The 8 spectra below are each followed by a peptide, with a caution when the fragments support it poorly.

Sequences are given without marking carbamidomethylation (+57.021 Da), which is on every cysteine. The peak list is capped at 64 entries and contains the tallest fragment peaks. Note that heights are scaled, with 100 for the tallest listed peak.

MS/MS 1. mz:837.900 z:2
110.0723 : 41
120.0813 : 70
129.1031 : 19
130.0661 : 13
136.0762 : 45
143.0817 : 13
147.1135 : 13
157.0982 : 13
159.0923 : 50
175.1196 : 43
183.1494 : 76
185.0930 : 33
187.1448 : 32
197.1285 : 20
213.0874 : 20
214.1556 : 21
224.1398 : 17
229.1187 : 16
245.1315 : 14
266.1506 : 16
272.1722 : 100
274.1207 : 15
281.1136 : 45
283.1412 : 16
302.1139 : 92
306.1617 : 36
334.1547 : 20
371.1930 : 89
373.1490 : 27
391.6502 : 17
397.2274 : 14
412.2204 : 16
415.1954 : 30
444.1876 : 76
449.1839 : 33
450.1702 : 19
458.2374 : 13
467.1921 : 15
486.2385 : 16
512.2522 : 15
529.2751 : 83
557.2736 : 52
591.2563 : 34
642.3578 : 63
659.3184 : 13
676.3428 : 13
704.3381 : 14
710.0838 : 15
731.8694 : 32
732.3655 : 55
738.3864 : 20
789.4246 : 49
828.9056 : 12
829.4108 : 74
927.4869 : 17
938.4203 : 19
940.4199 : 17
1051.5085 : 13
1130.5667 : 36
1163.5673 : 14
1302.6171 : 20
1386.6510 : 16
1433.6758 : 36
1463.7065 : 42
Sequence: QLMGN(deam)GFHFLAGEPR
Estimated probability: 0.90
Competing matches: nothing close
Molecular formula: C75H111N21O21S | Bond coverage: 9 of 14 | Residues the ladder does not order: Q1-L2, G4-N5, G6-H8, G12-E13
Assignments: y2 = 272.1722, internal LAGE = 371.1930, y5 = 529.2751, immonium F = 120.0813, y6 = 642.3578, y10-17(2+) = 557.2736, y7 = 789.4246, y1 = 175.1196, immonium H = 110.0723, y10 = 1130.5667, y13 = 1433.6758, a2 = 214.1556, y12 = 1302.6171, b2-18 = 224.1398, y5-17 = 512.2522, y4 = 458.2374, precursor-18(2+) = 828.9056

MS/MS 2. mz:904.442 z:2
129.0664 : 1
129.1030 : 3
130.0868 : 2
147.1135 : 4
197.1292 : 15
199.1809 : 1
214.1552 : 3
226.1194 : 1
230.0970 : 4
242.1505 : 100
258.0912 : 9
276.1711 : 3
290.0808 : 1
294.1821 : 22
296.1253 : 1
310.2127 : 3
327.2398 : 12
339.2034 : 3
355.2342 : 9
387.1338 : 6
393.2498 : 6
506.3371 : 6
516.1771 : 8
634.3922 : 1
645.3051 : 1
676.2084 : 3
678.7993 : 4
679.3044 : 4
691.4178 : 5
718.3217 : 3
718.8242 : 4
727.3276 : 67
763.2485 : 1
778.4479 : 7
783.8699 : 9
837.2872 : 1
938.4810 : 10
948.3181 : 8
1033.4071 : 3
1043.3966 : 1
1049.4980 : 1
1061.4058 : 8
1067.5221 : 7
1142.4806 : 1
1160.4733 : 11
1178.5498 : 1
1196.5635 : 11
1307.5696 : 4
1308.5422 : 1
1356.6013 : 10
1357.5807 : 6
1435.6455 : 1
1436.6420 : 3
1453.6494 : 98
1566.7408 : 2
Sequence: GALLPCEECSGQLVFK
Estimated probability: 0.99
Competing matches: nothing close
Molecular formula: C78H126N20O25S2 | Bond coverage: 14 of 15 | Residues the ladder does not order: G1-A2
Assignments: b3 = 242.1505, y12 = 1453.6494, y12(2+) = 727.3276, y2 = 294.1821, a4 = 327.2398, y10 = 1196.5635, y8 = 938.4810, y11 = 1356.6013, y13(2+) = 783.8699, internal PC = 258.0912, b4 = 355.2342, internal PCEE = 516.1771, y9 = 1067.5221, y7 = 778.4479, internal PCE = 387.1338, y3 = 393.2498, y4 = 506.3371, y6 = 691.4178, y1 = 147.1135, y11(2+) M+1 = 679.3044, y11(2+) = 678.7993, y12-17(2+) = 718.8242, internal PC-28 = 230.0970, a3 = 214.1552, y12-18(2+) = 718.3217, y1-18 = 129.1030, y2-18 = 276.1711, internal PCEEC = 676.2084, y1-17 = 130.0868, y13 = 1566.7408, internal CE = 290.0808, y5 = 634.3922, y12-18 = 1435.6455, y10-18 = 1178.5498, b2 = 129.0664, y9-18 = 1049.4980

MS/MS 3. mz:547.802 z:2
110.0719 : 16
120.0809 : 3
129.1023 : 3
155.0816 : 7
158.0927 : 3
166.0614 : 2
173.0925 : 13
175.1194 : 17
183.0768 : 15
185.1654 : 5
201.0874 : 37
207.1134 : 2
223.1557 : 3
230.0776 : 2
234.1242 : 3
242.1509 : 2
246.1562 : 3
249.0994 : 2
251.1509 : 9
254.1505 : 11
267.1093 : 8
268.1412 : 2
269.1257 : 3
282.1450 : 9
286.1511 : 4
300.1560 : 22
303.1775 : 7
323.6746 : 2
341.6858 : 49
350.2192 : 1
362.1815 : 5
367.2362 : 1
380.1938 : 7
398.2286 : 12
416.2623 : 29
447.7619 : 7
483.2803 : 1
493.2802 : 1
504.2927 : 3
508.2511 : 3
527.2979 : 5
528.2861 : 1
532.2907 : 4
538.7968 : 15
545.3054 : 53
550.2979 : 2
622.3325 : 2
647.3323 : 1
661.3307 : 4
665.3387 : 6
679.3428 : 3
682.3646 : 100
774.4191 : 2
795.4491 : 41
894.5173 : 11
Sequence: EAVIHEIQR
Estimated probability: 0.99
Competing matches: nothing close
Molecular formula: C47H79N15O15 | Bond coverage: 8 of 8 | Residues the ladder does not order: none
Assignments: y5 = 682.3646, y4 = 545.3054, y5(2+) = 341.6858, y6 = 795.4491, b2 = 201.0874, y3 = 416.2623, b3 = 300.1560, y1 = 175.1194, immonium H = 110.0719, b2-18 = 183.0768, precursor-18(2+) = 538.7968, a2 = 173.0925, y6(2+) = 398.2286, y7 = 894.5173, b3-18 = 282.1450, internal IH = 251.1509, internal HE = 267.1093, internal IHE = 380.1938, y2 = 303.1775, y7(2+) = 447.7619, y5-17 = 665.3387, internal IHE-18 = 362.1815, y4-18 = 527.2979, b5-18 = 532.2907, b6-18 = 661.3307, y2-17 = 286.1511, internal HEIQ = 508.2511, b6 = 679.3428, y1-17 = 158.0927, internal IH-28 = 223.1557, internal HE-18 = 249.0994, b5 = 550.2979, b7-18 = 774.4191, internal IQ = 242.1509, internal VIH = 350.2192, internal IHEI = 493.2802, y8(2+) = 483.2803

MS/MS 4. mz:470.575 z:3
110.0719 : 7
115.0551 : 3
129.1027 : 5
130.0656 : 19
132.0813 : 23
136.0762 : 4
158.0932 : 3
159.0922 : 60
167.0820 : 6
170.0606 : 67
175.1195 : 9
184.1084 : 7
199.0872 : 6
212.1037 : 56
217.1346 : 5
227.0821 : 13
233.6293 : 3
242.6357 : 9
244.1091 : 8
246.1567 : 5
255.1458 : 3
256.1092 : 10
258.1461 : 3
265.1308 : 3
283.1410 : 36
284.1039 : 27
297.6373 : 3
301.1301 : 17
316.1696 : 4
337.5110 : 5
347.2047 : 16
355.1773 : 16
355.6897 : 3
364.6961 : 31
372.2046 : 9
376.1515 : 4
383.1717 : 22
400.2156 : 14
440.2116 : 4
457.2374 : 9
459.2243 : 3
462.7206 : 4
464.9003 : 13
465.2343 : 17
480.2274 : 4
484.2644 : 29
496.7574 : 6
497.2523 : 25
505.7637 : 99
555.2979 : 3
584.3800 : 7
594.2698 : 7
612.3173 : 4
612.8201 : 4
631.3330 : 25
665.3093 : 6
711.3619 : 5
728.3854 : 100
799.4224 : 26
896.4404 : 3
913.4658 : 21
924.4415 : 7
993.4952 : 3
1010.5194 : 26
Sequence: WGGVPNAPFHTAR
Estimated probability: 0.99
Competing matches: nothing close
Molecular formula: C65H92N20O16 | Bond coverage: 12 of 12 | Residues the ladder does not order: none
Assignments: y6 = 728.3854, y9(2+) = 505.7637, immonium W = 159.0922, internal PN = 212.1037, internal PNA = 283.1410, y6(2+) = 364.6961, y4 = 484.2644, y9 = 1010.5194, y7 = 799.4224, b5 = 497.2523, y5 = 631.3330, y8 = 913.4658, precursor-17(3+) M+1 = 465.2343, b3 = 301.1301, y3 = 347.2047, y7(2+) = 400.2156, precursor-17(3+) = 464.9003, y4(2+) = 242.6357, y8(2+) = 457.2374, y1 = 175.1195, b2 = 244.1091, b6-17 = 594.2698, immonium H = 110.0719, internal PN-28 = 184.1084, b7-17 = 665.3093, y9-18(2+) = 496.7574, y2 = 246.1567, y6-17 = 711.3619, y5(2+) = 316.1696, y12(2+) M+1 = 612.8201, y12(2+) = 612.3173, y6-18(2+) = 355.6897, y4-18(2+) = 233.6293, y10(2+) = 555.2979, y1-17 = 158.0932, y8-17 = 896.4404, y9-17 = 993.4952

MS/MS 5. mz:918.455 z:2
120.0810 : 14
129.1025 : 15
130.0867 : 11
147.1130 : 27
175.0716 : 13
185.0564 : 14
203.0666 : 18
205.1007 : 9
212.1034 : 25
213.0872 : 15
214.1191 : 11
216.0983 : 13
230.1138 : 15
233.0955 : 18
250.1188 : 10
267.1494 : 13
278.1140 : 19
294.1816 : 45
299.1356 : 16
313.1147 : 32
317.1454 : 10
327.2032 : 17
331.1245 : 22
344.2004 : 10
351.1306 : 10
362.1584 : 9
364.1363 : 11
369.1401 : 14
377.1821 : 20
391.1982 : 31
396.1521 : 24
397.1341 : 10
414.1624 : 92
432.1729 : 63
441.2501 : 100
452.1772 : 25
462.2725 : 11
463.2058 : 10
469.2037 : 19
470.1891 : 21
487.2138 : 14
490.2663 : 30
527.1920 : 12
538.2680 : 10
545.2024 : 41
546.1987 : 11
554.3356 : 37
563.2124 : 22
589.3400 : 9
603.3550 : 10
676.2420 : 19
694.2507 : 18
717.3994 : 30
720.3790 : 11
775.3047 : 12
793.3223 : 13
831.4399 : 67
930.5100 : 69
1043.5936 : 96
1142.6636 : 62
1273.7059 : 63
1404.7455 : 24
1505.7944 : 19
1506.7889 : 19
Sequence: DSQTMMVLVNYIFFK
Estimated probability: 0.99
Competing matches: nothing close
Molecular formula: C85H130N18O23S2 | Bond coverage: 13 of 14 | Residues the ladder does not order: D1-S2
Assignments: y3 = 441.2501, y8 = 1043.5936, b4-18 = 414.1624, y7 = 930.5100, y6 = 831.4399, b4 = 432.1729, y10 = 1273.7059, y9 = 1142.6636, y2 = 294.1816, b5-18 = 545.2024, y4 = 554.3356, b3-18 = 313.1147, internal NYI = 391.1982, y5 = 717.3994, internal LVNY = 490.2663, y1 = 147.1130, internal QT-18 = 212.1034, y11 = 1404.7455, b5 = 563.2124, b3 = 331.1245, internal VNY = 377.1821, y12 M+1 = 1506.7889, b6-18 = 676.2420, y12 = 1505.7944, internal NY = 278.1140, internal TM = 233.0955, b2 = 203.0666, b6 = 694.2507, internal LVN = 327.2032, internal SQT-18 = 299.1356, y1-18 = 129.1025, internal QT = 230.1138, b2-18 = 185.0564, immonium F = 120.0810, a2 = 175.0716, internal SQ = 216.0983, b7 = 793.3223, b7-18 = 775.3047, y1-17 = 130.0867, internal VN = 214.1191, internal TMM = 364.1363, internal MVL = 344.2004, internal TMMV = 463.2058, internal NYIF = 538.2680, internal NY-28 = 250.1188, internal SQT = 317.1454, internal MMV = 362.1584, internal TM-28 = 205.1007

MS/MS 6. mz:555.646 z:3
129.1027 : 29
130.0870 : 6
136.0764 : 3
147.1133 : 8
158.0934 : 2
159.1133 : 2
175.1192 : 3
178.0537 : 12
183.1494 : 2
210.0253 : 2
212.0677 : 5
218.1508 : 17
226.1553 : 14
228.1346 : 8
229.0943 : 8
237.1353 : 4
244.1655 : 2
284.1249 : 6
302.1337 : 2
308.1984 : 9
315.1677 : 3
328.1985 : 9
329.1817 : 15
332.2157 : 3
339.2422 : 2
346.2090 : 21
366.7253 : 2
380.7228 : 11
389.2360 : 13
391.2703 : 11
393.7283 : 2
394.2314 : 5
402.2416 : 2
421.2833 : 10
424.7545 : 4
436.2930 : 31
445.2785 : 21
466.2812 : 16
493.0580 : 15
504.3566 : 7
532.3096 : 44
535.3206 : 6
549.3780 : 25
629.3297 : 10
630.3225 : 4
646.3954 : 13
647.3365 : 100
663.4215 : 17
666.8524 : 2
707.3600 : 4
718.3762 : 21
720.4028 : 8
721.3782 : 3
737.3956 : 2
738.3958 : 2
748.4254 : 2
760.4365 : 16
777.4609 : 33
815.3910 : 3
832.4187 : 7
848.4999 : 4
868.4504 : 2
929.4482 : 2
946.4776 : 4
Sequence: (ac)-KKPPLLNNADSVQAK
Estimated probability: 0.70
Competing matches: KK(ac)PPLLNNADSVQAK - 0.10; K(ac)KPPLLNNADSVQAK - 0.05
Same sequence; the site is what is uncertain.
Assignments (top candidate): y6 = 647.3365, y5 = 532.3096, internal KPPL = 436.2930, y1-18 = 129.1027, y3 = 346.2090, y4 = 445.2785, y7 = 718.3762, y2 = 218.1508, y3-17 = 329.1817, internal KP = 226.1553, internal PPLL = 421.2833, y6-18 = 629.3297, internal PPL = 308.1984, y3-18 = 328.1985, y1 = 147.1133, internal LN = 228.1346, internal NN = 229.0943, y8 = 832.4187, internal DSV-18 = 284.1249, y1-17 = 130.0870, y6-18(2+) = 315.1677, y8-17 = 815.3910, internal DSV = 302.1337

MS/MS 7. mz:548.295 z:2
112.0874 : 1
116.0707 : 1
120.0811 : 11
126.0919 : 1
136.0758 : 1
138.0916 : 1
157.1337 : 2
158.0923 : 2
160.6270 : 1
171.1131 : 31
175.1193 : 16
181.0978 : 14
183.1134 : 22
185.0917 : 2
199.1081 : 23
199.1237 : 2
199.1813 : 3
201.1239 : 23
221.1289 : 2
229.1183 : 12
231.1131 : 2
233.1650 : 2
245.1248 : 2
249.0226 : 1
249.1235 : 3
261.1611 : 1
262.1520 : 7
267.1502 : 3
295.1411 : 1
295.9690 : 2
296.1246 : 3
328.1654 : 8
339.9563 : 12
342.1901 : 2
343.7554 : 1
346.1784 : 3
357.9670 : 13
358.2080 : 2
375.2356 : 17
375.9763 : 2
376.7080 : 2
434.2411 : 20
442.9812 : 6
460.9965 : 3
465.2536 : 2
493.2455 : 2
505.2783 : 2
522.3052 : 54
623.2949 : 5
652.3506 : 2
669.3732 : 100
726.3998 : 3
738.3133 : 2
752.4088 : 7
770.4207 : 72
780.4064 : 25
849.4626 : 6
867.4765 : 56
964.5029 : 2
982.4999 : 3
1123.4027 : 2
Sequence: IDPTFFLSR
Estimated probability: 0.99
Competing matches: nothing close
Molecular formula: C52H78N12O14 | Bond coverage: 8 of 8 | Residues the ladder does not order: none
Assignments: y5 = 669.3732, y6 = 770.4207, y7 = 867.4765, y4 = 522.3052, internal PT-28 = 171.1131, a2 = 201.1239, internal PT = 199.1081, y7(2+) = 434.2411, y3 = 375.2356, y1 = 175.1193, internal PT-18 = 181.0978, b2 = 229.1183, immonium F = 120.0811, internal PTF-18 = 328.1654, y6-18 = 752.4088, y2 = 262.1520, y7-18 = 849.4626, y8 = 982.4999, internal PTF = 346.1784, internal TF = 249.1235, internal TF-18 = 231.1131, internal FL-28 = 233.1650, internal TF-28 = 221.1289, y2-17 = 245.1248, y4-17 = 505.2783, y1-17 = 158.0923, y5-17 = 652.3506, y6-18(2+) = 376.7080, internal PTFF = 493.2455, y3-17 = 358.2080, internal FL = 261.1611, immonium R-17 = 112.0874

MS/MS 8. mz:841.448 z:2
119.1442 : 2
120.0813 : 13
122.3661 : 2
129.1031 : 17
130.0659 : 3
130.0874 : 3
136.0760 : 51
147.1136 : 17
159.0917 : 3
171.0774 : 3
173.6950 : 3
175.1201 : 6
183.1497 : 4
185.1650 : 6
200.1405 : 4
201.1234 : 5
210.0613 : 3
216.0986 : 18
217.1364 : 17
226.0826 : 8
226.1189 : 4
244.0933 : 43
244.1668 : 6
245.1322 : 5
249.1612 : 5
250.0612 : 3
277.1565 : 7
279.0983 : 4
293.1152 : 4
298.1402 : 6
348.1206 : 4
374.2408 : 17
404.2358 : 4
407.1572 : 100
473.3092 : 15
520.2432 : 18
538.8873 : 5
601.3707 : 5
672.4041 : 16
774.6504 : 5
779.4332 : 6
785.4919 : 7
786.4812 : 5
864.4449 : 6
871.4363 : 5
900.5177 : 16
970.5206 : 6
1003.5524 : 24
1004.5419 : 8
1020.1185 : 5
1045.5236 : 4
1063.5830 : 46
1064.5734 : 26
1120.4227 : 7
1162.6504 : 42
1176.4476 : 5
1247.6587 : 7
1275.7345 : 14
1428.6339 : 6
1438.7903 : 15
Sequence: NEYIVYDIAQVNLK
Estimated probability: 0.99
Competing matches: nothing close
Molecular formula: C77H120N18O24 | Bond coverage: 11 of 13 | Residues the ladder does not order: N1-E2, N12-L13
Assignments: b3 = 407.1572, immonium Y = 136.0760, y9 = 1063.5830, b2 = 244.0933, y10 = 1162.6504, b4 = 520.2432, a2 = 216.0986, y3 = 374.2408, y1 = 147.1136, y1-18 = 129.1031, y6 = 672.4041, y8 = 900.5177, y4 = 473.3092, y12 = 1438.7903, y11 = 1275.7345, b2-18 = 226.0826, internal YI = 277.1565, y7 = 785.4919, y5 = 601.3707, internal YI-28 = 249.1612, internal EY = 293.1152, internal YD = 279.0983, y1-17 = 130.0874

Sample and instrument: Source species: Homo sapiens. Ion dissociation was performed by HCD.